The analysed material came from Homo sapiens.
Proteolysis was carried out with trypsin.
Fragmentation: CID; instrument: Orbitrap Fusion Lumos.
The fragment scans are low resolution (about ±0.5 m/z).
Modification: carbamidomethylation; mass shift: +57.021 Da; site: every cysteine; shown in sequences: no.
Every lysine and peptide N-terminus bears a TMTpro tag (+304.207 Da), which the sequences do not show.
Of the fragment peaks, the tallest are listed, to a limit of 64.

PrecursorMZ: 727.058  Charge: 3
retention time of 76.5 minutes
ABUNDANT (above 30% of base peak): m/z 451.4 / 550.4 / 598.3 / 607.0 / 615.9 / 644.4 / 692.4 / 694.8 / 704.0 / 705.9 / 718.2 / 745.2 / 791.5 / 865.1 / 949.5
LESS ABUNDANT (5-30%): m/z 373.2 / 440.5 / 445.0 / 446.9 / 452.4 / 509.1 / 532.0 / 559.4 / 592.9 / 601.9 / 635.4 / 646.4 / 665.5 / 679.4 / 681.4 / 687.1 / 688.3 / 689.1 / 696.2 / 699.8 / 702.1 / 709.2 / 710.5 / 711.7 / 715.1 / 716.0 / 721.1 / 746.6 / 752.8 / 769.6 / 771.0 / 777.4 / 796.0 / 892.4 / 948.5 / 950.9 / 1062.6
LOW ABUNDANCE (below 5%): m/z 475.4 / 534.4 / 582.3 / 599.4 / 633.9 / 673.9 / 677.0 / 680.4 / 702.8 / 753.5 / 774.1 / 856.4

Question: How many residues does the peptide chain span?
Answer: 13 residues.

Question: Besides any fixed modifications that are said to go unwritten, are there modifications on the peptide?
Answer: Yes, it has oxidation on M12.

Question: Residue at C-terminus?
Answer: Lysine (K).

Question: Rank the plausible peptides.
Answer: HGFNQQTLGFFM(ox)K
Confidence: 99%

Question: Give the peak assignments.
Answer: y1 451.4 | y1 iso1 452.4 | b6++ 509.1 | y6++ 532.0 | b7-H2O++ 550.4 | b7++ 559.4 | y7++ 582.3 | y2 598.3 | y2 iso1 599.4 | b8-H2O++ 607.0 | b8++ 615.9 | b9++ 644.4 | b10-H2O++ or b10-NH3++ 709.2 | b10++ 718.2 | prec-H2O+++ 721.1 | y3 745.2 | b11++ 791.5 | b12++ 865.1 | y4 892.4 | y5 949.5 | y6 1062.6